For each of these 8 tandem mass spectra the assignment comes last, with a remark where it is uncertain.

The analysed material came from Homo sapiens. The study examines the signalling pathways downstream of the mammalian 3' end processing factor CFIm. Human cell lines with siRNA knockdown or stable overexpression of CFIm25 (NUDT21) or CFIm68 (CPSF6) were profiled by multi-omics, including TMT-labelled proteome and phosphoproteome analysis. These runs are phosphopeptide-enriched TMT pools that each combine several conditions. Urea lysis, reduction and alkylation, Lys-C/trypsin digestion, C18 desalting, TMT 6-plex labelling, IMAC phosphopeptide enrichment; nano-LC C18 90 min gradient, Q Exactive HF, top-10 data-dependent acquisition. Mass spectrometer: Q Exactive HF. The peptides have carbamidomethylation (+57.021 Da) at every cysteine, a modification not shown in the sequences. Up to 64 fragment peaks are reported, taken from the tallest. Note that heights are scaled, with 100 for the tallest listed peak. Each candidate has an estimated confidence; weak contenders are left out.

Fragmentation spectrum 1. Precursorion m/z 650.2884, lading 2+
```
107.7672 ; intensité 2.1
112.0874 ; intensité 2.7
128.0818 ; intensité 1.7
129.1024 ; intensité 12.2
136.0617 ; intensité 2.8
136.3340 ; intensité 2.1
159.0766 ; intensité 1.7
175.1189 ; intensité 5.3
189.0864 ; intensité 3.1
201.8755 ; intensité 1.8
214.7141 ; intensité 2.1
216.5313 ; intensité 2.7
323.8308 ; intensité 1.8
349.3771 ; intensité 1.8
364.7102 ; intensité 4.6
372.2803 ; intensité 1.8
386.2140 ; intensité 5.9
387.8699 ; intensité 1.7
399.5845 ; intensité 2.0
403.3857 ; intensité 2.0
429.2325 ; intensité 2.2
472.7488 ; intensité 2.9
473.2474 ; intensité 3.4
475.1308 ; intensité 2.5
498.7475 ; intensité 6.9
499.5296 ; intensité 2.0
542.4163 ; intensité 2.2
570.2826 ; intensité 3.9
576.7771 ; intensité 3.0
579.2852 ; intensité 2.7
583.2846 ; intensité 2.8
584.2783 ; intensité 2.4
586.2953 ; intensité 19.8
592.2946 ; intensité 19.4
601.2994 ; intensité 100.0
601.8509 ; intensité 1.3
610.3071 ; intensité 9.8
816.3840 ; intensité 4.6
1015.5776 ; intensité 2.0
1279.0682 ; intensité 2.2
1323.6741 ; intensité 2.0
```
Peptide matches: {"TSS[+79.9663]SERVSPGGR": "leaning", "T[+79.9663]SSSERVSPGGR": "doubtful", "TSSS[+79.9663]ERVSPGGR": "doubtful"}
Annotated peaks (first sequence): 112.0874 imm R-17, 175.1189 y1, 189.0864 b2, 364.7102 y7^2+, 386.2140 y4, 429.2325 y8^2+, 472.7488 y9^2+, 473.2474 y5, 601.2994 precursor-98^2+, 816.3840 b8-98

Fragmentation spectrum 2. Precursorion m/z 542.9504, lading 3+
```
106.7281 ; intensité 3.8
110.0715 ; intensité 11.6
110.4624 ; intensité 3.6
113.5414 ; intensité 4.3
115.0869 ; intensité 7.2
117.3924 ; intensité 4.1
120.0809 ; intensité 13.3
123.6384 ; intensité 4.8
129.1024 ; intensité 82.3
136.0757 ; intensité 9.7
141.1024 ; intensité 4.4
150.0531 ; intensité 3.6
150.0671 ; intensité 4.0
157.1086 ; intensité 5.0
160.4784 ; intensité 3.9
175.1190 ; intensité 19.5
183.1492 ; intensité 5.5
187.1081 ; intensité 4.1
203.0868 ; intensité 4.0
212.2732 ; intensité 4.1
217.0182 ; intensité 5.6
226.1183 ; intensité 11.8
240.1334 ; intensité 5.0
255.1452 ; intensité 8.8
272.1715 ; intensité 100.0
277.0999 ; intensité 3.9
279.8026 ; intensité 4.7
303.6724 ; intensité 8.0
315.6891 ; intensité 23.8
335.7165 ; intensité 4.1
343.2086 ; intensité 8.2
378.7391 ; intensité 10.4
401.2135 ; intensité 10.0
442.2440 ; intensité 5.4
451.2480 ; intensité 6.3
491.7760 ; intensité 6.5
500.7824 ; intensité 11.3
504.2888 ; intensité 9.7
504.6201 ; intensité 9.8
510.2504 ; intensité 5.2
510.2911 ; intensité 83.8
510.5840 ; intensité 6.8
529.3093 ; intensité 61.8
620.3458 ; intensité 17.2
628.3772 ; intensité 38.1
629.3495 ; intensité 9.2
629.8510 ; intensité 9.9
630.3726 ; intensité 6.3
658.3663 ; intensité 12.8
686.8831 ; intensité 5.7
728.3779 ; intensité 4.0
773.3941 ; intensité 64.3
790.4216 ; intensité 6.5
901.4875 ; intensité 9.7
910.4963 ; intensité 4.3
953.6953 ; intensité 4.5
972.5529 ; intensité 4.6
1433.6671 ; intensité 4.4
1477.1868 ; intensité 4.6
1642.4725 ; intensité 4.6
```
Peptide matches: {"RSVVS[+79.9663]FDKVKEPR": "fairly confident", "RS[+79.9663]VVSFDKVKEPR": "doubtful"}
Annotated peaks (first sequence): 120.0809 imm F, 157.1086 y1-18, 175.1190 y1, 187.1081 internal SV, 255.1452 y2-17, 272.1715 y2, 343.2086 b3, 378.7391 y6^2+, 401.2135 y3, 451.2480 b8-98^2+, 500.7824 b9-98^2+, 510.2911 precursor-98^3+, 529.3093 y4, 628.3772 y5, 629.3495 b11-98^2+, 629.8510 b11-98^2+ iso1, 658.3663 b6-98, 686.8831 y12-98^2+, 773.3941 b7-98, 901.4875 b8-98

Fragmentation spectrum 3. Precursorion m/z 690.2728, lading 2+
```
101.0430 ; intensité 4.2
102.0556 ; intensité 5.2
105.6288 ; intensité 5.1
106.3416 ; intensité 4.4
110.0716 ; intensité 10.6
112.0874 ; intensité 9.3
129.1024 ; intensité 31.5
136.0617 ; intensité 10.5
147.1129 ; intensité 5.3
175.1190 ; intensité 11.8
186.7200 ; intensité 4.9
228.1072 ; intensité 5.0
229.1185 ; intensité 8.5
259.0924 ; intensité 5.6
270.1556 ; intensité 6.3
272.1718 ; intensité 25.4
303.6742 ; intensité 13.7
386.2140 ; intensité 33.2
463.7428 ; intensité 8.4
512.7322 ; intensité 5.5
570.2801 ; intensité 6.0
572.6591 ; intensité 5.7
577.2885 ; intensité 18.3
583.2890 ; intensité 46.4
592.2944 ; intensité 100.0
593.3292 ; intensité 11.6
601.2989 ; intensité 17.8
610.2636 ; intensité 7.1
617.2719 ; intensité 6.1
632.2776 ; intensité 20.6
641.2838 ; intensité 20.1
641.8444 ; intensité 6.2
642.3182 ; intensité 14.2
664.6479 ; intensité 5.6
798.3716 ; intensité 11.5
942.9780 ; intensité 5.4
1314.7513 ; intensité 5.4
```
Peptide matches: no reliable match

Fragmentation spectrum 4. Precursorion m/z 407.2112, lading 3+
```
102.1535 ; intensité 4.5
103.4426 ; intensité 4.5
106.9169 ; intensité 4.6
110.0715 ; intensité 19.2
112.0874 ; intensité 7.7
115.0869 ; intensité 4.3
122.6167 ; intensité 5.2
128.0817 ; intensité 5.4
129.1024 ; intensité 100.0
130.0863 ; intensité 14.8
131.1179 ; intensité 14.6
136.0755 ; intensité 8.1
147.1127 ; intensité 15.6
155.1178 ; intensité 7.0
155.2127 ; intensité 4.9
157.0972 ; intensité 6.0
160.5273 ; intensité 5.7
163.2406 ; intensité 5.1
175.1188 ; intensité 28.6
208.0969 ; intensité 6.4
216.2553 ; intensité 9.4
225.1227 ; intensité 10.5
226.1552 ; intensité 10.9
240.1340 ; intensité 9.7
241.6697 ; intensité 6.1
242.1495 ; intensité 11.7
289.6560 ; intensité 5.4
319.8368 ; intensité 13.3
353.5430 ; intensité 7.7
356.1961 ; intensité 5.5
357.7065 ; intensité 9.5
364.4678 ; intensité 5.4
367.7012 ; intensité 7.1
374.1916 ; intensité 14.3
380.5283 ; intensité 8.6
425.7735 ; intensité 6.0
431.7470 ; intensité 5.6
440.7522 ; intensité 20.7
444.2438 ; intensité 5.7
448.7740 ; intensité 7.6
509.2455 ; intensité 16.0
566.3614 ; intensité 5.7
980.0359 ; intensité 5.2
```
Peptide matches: unassigned

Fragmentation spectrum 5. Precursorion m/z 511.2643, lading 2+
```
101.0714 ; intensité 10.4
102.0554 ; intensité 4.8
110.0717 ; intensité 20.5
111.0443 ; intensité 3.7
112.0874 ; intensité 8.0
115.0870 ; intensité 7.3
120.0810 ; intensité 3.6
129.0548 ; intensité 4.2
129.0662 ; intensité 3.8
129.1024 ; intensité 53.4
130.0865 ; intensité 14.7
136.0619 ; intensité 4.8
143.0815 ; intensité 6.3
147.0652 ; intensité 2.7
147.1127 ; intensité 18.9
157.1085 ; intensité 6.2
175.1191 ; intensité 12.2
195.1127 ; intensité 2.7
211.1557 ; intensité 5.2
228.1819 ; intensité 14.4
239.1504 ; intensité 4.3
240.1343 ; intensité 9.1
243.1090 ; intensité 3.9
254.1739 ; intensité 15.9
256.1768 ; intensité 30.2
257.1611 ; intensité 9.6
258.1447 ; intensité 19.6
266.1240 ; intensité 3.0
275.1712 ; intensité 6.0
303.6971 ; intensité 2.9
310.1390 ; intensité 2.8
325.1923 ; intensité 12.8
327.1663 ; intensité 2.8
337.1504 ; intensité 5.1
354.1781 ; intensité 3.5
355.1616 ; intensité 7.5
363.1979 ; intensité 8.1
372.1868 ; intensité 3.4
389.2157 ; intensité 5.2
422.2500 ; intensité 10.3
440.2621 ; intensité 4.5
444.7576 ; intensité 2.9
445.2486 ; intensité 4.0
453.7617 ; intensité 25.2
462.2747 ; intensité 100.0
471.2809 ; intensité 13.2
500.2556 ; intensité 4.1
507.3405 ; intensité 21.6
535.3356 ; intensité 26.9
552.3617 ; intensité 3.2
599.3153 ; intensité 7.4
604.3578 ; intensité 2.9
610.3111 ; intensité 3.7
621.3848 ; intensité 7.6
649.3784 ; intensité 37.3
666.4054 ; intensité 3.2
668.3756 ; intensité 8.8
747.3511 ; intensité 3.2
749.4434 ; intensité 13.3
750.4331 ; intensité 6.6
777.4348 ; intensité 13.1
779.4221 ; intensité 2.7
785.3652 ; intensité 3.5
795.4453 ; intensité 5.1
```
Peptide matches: {"RVPS[+79.9663]INQK": "confident"}
Annotated peaks: 101.0714 imm Q, 112.0874 imm R-17, 129.1024 y1-18, 130.0865 y1-17, 147.1127 y1, 228.1819 a2, 239.1504 b2-17, 243.1090 internal NQ, 256.1768 b2, 257.1611 y2-18, 258.1447 y2-17, 275.1712 y2, 325.1923 b6-98^2+, 372.1868 y3-17, 389.2157 y3, 422.2500 b4-98, 462.2747 precursor-98^2+, 535.3356 b5-98, 649.3784 b6-98, 668.3756 y6-98, 747.3511 b6, 777.4348 b7-98

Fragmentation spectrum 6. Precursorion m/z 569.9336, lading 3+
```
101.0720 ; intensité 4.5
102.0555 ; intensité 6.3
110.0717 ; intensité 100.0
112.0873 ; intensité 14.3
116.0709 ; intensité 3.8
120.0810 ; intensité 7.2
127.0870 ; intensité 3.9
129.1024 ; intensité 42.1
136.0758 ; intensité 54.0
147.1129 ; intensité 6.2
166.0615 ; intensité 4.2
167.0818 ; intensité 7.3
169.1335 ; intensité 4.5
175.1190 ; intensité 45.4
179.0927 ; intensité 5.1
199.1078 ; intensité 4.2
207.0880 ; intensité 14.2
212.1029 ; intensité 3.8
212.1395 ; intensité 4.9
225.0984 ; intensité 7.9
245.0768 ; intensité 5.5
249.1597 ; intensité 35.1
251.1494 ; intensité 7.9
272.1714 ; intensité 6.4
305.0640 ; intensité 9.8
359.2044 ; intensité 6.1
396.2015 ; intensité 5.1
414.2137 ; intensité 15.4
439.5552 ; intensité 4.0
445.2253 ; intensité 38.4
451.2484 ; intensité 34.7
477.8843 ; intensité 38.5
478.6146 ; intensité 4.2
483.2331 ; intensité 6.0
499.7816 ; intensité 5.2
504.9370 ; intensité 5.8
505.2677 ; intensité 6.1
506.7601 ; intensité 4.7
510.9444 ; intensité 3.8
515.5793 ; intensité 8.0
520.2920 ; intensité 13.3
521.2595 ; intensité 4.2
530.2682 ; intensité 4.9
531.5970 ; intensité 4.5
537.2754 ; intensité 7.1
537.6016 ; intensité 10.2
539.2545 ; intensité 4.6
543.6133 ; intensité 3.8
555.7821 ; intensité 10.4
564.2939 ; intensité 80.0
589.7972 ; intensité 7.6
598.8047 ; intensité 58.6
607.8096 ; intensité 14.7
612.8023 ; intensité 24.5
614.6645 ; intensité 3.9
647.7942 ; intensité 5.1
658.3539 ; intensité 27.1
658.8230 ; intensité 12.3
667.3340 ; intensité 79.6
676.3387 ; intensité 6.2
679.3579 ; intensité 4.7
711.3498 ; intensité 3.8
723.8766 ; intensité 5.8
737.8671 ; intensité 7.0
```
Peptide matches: {"YLHS[+79.9663]PESRPVTGER": "confident"}
Annotated peaks: 102.0555 imm E, 110.0717 imm H, 112.0873 imm R-17, 136.0758 imm Y, 175.1190 y1, 249.1597 a2, 251.1494 internal LH, 305.0640 internal HS[+79.9663], 396.2015 b3-18, 414.2137 b3, 451.2484 y8^2+, 477.8843 y12^3+, 483.2331 b4-98, 506.7601 y9-18^2+, 515.5793 y13^3+, 537.2754 precursor-98^3+, 537.6016 precursor-98^3+ iso1, 555.7821 y10-17^2+, 564.2939 y10^2+, 598.8047 y11-98^2+, 647.7942 y11^2+, 658.3539 y6, 667.3340 y12-98^2+, 723.8766 y13-98^2+

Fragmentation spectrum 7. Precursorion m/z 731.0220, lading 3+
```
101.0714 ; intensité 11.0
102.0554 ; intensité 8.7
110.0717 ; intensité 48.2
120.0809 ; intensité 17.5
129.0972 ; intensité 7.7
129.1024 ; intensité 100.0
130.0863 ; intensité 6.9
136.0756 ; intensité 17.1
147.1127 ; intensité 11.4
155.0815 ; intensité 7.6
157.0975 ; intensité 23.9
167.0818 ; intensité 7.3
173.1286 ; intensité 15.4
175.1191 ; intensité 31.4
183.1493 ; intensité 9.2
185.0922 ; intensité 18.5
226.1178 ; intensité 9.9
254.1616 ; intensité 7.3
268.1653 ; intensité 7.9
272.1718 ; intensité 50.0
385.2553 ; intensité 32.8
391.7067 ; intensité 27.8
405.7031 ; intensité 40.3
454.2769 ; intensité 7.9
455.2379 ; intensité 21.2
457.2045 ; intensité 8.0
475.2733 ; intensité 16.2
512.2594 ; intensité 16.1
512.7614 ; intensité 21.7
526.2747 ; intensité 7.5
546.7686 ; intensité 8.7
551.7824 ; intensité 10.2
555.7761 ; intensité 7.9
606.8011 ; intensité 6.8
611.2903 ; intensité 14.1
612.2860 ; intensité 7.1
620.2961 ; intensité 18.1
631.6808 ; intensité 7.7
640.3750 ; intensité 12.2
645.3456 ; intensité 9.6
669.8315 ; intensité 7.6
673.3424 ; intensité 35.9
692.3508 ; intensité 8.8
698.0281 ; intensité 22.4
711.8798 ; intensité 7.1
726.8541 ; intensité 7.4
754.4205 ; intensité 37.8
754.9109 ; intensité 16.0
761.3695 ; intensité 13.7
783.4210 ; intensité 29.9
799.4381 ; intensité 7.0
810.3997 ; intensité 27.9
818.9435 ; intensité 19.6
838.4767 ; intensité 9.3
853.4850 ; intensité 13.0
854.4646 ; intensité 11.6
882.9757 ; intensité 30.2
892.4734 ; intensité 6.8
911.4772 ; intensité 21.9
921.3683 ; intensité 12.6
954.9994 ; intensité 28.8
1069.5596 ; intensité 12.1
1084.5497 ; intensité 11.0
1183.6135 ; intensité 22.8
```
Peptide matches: unassigned

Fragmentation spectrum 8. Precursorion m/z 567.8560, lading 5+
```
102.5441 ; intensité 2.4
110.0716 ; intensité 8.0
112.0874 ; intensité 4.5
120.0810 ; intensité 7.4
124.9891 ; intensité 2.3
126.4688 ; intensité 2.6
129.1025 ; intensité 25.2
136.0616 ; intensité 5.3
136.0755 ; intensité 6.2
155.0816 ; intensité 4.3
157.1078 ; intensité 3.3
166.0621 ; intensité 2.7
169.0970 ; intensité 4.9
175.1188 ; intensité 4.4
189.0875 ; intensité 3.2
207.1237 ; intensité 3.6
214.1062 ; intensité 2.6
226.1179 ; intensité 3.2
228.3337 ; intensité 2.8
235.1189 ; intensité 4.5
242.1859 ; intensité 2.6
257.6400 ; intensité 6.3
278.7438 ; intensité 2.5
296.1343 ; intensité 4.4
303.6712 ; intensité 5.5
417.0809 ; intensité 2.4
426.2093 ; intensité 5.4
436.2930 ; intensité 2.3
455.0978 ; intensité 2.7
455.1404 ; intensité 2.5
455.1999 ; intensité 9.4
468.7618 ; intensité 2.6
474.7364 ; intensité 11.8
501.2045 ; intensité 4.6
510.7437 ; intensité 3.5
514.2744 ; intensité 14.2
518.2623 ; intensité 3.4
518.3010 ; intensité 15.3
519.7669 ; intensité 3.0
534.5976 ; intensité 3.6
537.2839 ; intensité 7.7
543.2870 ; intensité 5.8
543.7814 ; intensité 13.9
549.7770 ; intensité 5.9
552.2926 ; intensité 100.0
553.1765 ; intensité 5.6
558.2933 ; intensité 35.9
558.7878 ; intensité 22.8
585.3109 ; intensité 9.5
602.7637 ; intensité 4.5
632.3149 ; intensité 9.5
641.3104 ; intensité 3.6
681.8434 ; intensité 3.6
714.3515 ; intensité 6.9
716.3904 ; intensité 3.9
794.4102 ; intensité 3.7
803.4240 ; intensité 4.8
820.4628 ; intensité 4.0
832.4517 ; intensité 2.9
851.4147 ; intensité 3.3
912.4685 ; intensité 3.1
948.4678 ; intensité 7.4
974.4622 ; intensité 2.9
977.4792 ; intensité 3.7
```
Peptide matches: no reliable match